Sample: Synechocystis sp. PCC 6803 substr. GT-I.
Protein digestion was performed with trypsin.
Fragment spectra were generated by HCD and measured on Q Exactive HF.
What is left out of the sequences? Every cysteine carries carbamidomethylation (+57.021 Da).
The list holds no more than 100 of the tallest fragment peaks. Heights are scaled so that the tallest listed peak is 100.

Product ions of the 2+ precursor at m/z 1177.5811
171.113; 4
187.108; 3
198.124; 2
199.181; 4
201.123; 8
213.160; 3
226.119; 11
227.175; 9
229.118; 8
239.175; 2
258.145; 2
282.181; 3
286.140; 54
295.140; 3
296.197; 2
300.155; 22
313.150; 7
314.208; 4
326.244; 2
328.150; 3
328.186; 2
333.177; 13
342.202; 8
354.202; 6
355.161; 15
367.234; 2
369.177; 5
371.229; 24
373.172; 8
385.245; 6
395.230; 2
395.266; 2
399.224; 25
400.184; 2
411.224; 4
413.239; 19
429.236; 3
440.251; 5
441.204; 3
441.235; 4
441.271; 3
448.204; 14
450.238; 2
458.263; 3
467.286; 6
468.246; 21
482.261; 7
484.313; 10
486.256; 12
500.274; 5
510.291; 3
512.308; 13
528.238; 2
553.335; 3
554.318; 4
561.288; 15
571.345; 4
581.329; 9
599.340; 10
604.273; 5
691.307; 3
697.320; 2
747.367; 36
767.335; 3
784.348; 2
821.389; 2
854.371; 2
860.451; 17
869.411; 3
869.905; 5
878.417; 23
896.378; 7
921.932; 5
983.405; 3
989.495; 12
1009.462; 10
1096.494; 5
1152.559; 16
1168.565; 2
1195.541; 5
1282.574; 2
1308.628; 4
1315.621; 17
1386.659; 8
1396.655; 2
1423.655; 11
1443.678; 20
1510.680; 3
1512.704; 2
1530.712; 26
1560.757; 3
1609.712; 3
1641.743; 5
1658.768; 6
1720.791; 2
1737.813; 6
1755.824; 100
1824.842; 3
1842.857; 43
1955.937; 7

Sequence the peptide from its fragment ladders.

The neutral mass of the precursor (m/z 1177.5811, 2+) is 2353.148 Da.

Start at 19.018 (water plus a proton) and follow the y series from the C-terminus:
y? 333.177: +314.159 = a gap consistent with K + W
y? 448.204: +115.027 = D
y? 561.288: +113.084 = L/I
y? 747.367: +186.079 = W
y? 860.451: +113.084 = L/I
y? 989.495: +129.044 = E
y? 1152.559: +163.064 = Y
y? 1315.621: +163.062 = Y
y? 1386.659: +71.038 = A
y? 1443.678: +57.019 = G
y? 1530.712: +87.034 = S
y? 1658.768: +128.056 = Q
y? 1755.824: +97.056 = P
y? 1842.857: +87.033 = S
y? 1955.937: +113.080 = L/I
Final y -> MH+: 398.22 = an unread stretch

Beginning at a proton (1.007), read the b ions from the N-terminus:
b2 171.113: +170.106 = a gap consistent with A + V, or G + L/I
b3 286.140: +115.027 = D
b4 399.224: +113.084 = L/I
b5 512.308: +113.084 = L/I
b6 599.340: +87.032 = S

Sequence with mass gaps: <gap 170.106>DLLSPQSGAYYELWLD<gap 314.159>. I and L are not distinguished.

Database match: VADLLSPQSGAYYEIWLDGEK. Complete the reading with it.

Gap 170.106 -> VA (170.106)
Gap 314.159 -> GEK (314.159)
The peptide's calculated mass is 2353.148 Da.

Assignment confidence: 0.99
Annotated peaks: {"171.113": "b(2)", "198.124": "internal PQ-CO", "199.181": "internal LL-CO", "201.123": "internal LS", "226.119": "internal PQ", "227.175": "internal LL", "229.118": "internal DL", "258.145": "a(3)", "286.140": "b(3)", "295.140": "internal SPQ-H2O", "296.197": "internal LLS-H2O", "300.155": "internal ADL", "313.150": "internal SPQ", "314.208": "internal LLS", "333.177": "y(3)", "342.202": "internal DLL", "371.229": "a(4)", "399.224": "b(4)", "400.184": "internal SPQS", "413.239": "internal ADLL", "429.236": "internal DLLS", "448.204": "y(4)", "484.313": "a(5)", "512.308": "b(5)", "561.288": "y(5)", "571.345": "a(6)", "581.329": "b(6)-H2O", "599.340": "b(6)", "604.273": "internal PQSGAY", "747.367": "y(6)", "860.451": "y(7)", "869.411": "y(15)-H2O++", "869.905": "y(15)-NH3++", "878.417": "y(15)++", "921.932": "y(16)++", "989.495": "y(8)", "1152.559": "y(9)", "1315.621": "y(10)", "1386.659": "y(11)", "1443.678": "y(12)", "1512.704": "y(13)-H2O", "1530.712": "y(13)", "1641.743": "y(14)-NH3", "1658.768": "y(14)", "1737.813": "y(15)-H2O", "1755.824": "y(15)", "1824.842": "y(16)-H2O", "1842.857": "y(16)", "1955.937": "y(17)"}